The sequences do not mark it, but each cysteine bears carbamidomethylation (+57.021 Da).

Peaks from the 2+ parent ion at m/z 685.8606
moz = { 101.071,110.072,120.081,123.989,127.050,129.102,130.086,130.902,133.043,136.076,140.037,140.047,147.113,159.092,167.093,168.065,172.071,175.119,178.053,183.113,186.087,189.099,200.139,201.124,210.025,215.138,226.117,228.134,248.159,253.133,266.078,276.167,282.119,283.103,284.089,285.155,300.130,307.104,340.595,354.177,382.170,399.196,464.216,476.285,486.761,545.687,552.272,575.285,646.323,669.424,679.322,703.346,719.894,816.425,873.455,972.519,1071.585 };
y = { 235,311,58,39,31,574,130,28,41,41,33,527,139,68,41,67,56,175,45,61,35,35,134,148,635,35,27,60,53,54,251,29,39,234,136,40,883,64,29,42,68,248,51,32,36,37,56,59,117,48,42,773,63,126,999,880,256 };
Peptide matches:
1. NGQVVGIGAGQQSR (99%)
Modifications: none
Formula: C55H95N21O20
Matched intensity: 57%
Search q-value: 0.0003
Source protein: Bifunctional purine biosynthesis protein ATIC (NEMVEDRAFT_v1g170139, A7SFU6)
Species: Nematostella vectensis
Precursor neutral mass: 1369.707 Da
Order not shown by the fragments: N1-G2, G10-S13
Labelled peaks: [(873.455, "y9"), (300.130, "b3"), (972.519, "y10"), (703.346, "y7"), (1071.585, "y11"), (399.196, "b4"), (101.071, "immonium Q"), (283.103, "b3-NH3"), (175.119, "y1"), (200.139, "int QV-CO"), (816.425, "y8"), (646.323, "y6"), (382.170, "b4-NH3"), (228.134, "int QV"), (575.285, "y5"), (172.071, "b2"), (285.155, "int GQV"), (282.119, "b3-H2O"), (486.761, "y10^2"), (186.087, "int GQ")]

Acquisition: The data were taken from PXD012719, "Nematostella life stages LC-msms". The sample was taken from Nematostella vectensis. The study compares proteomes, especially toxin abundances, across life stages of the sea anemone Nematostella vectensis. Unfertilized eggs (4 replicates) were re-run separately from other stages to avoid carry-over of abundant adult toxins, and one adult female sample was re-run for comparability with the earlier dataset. Enzyme used for proteolysis: trypsin. Acquired on Q Exactive. The software merged each recognised isotope cluster into one peak at charge 1.